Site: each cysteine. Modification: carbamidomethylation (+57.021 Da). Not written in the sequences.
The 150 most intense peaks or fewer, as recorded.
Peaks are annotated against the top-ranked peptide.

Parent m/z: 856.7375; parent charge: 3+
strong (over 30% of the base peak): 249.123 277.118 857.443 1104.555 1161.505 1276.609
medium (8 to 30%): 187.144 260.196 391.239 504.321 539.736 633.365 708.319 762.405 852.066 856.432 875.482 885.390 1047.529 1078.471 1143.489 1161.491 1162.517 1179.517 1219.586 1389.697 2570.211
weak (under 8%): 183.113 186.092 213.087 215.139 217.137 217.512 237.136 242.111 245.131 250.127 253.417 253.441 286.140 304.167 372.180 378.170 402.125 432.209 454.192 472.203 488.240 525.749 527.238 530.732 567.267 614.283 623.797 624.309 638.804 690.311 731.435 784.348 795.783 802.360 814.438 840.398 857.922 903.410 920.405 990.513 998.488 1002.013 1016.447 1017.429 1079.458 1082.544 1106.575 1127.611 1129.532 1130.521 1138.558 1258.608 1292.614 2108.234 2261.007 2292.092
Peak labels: 260.20 y2 +LK; 391.24 y3 +M; 504.32 y4 +I; 633.37 y5 +E; 762.41 y6 +E; 875.48 y7 +I; 990.51 y8 +D; 1047.53 y9 +G; 1104.56 y10 +G; 1219.59 y11 +D; 1276.61 y12 +G; 638.80 y12^2+; 1389.70 y13 +L; 2292.09 y22; 277.12 b2 +FE; 378.17 b3 +T; 708.32 b6 +SKD; 920.41 b8 +PD; 1078.47 b10 +SA; 539.74 b10^2+; 1179.52 b11 +T; 1292.61 b12 +L; 1258.61 y12-H2O; 690.31 b6-H2O; 530.73 b10-H2O^2+; 1161.51 b11-H2O; 249.12 a2; 187.14 int(TL-CO); 213.09 int(DP); 215.14 int(TL); 217.14 int(IM-CO); 245.13 int(IM); 286.14 int(LGD); 432.21 int(TSKD); 472.20 int(PDSAT); 250.13 a2 13C; 1162.52 b11-H2O 13C
Peptide call: FETSKDPDSATLGDGGDIEEIMLK
How sure: 99%
Elemental formula: C109H174N26O43S | Backbone bonds with an ion: 17 of 23 | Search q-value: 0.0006 | Species: Nematostella vectensis

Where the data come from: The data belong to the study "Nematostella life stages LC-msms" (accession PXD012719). The sample was sourced from Nematostella vectensis. Protease used: trypsin. Source instrument: Q Exactive. Processing: isotope clusters collapsed and converted to charge 1; other peaks left as measured.